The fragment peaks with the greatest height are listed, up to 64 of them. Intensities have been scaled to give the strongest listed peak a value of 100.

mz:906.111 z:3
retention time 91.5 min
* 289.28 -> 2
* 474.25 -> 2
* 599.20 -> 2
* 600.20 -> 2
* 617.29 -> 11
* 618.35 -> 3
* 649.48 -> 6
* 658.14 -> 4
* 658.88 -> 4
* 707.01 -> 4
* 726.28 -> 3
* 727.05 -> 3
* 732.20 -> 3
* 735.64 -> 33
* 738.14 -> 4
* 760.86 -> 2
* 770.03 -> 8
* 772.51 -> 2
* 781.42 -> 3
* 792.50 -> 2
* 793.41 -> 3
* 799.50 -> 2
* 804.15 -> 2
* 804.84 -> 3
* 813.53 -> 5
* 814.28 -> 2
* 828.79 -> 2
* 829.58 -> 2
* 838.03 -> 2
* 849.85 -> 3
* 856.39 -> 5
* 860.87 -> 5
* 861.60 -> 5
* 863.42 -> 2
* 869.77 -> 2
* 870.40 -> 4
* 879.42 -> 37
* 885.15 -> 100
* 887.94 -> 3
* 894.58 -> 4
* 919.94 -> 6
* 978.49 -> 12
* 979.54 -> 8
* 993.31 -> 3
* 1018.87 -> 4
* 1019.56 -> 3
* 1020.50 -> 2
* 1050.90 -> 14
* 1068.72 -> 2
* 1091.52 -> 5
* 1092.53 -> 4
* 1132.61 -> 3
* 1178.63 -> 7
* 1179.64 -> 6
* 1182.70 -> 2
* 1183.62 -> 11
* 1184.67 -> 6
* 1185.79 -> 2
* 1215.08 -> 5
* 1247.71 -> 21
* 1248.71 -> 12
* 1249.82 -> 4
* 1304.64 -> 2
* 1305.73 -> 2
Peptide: (+229.16)-GM(+15.99)EQTAGVIDGPHSIVFDQAENR, 99%
Modified residues: a TMT 6/10/11-plex tag on the N-terminus and oxidation on M2; Formula: C112[13C]4H183N32[15N]O40S; Matched intensity: 47%; Cleavages seen: 12 of 22; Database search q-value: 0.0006; Protein: ornithine carbamoyltransferase (PAPYR_1385, A0ABQ8UXT3); Location: 273-295; Species: Paratrimastix pyriformis; Order not fixed by the main ion series: G1-T5, G7-V8, P12-H13, F17-D18, Q19-E21, N22-R23
What each peak is: 879.42 [y7+]; 735.64 [y13++]; 1247.71 [b10+]; 1050.90 [b18++]; 978.49 [y8+]; 1248.71 [b10+ M+1]; 617.29 [y5+]; 979.54 [y8+ M+1]; 770.03 [b13++]; 1178.63 [y10+]; 1179.64 [y10+ M+1]; 1091.52 [y9+]; 813.53 [b14++]; 707.01 [y12++]; 1092.53 [y9+ M+1]; 618.35 [y5+ M+1]; 1019.56 [b8+]; 1132.61 [b9+]; 289.28 [y2+]; 863.42 [b6+]; 1304.64 [b11+]; 1020.50 [b8+ M+1]; 792.50 [b5+]; 1305.73 [b11+ M+1]

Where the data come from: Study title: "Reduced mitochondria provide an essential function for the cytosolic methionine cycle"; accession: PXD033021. Sample: Paratrimastix pyriformis. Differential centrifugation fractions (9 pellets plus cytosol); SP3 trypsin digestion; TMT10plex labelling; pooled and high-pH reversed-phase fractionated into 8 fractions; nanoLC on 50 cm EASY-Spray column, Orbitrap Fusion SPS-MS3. Sample conditions: material: cells; tmt channels: differential centrifugation subcellular fractions (LOPIT). Digestion: trypsin. Instrument = Orbitrap Fusion; fragmentation = CID. Fragments were measured at unit resolution, so match them within 0.5 m/z.